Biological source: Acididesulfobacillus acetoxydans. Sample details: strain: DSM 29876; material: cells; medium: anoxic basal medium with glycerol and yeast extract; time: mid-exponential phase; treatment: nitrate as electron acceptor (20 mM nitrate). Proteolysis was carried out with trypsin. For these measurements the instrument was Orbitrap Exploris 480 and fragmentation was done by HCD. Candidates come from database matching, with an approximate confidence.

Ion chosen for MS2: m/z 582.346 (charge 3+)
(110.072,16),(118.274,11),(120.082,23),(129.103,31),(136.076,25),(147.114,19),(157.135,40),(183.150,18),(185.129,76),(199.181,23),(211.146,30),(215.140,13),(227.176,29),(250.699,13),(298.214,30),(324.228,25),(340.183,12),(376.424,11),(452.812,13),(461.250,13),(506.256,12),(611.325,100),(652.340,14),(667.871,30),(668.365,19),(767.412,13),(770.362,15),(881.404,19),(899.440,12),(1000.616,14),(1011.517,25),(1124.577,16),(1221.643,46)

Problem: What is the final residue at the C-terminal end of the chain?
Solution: K = lysine.

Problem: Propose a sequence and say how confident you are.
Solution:
  LALLLPLLQGHDWQK (prob. 0.99)

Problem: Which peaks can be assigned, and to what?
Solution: imm. H at 110.072, y1-H2O at 129.103, y1 at 147.114, a2 at 157.135, int. LP-CO at 183.150, b2 at 185.129, int. LL-CO at 199.181, int. LP at 211.146, int. LL at 227.176, b3 at 298.214, int. LLP at 324.228, y3 at 461.250, y8^2 at 506.256, y10^2 at 611.325, y11^2 at 667.871, y6 at 770.362, y10 at 1221.643

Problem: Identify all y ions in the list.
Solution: y1, y3, y6, y8, y10 and y11.

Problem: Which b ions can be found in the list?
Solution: b2 and b3.

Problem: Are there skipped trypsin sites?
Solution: Zero.

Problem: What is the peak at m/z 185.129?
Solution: The peak at m/z 185.129 comes from b2, that is, the first 2 residues (LA), charge 1+.